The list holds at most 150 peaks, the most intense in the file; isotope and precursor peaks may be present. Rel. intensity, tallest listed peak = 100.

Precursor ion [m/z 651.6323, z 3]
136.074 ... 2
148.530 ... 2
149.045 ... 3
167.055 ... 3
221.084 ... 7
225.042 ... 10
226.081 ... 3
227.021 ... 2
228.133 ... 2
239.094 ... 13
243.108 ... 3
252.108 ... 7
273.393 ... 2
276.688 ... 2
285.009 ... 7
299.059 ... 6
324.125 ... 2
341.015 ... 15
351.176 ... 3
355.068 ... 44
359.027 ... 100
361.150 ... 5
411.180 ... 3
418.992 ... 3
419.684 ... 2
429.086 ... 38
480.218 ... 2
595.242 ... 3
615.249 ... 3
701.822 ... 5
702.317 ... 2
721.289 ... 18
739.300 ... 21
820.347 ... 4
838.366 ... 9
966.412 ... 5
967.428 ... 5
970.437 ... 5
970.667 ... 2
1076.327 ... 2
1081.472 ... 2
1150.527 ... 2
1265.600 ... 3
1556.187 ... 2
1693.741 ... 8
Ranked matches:
1) GHEMHFLNIKEC[Carbamidomethyl]YM[Oxidation]K, 60%
2) something unlisted, 40%
Interpreted peaks: 136.074 -> immonium Y, 324.125 -> b3, 361.150 -> b6-18^2, 721.289 -> b6-18, 739.300 -> b6, 966.412 -> b8, 970.437 -> y7-17

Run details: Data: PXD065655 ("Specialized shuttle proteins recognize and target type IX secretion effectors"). Origin (species): Flavobacterium johnsoniae. Sample conditions: strain: CJ1827 (streptomycin-resistant derivative of ATCC 17061); material: cell lysate; medium: Casitone Yeast Extract (CYE); extract: anti-GFP co-immunoprecipitation after DSSO cross-linking. Protease: trypsin. The mass spectrometer used for acquisition was Q Exactive Plus. Processing: isotope clusters collapsed and converted to charge 1; other peaks left as measured.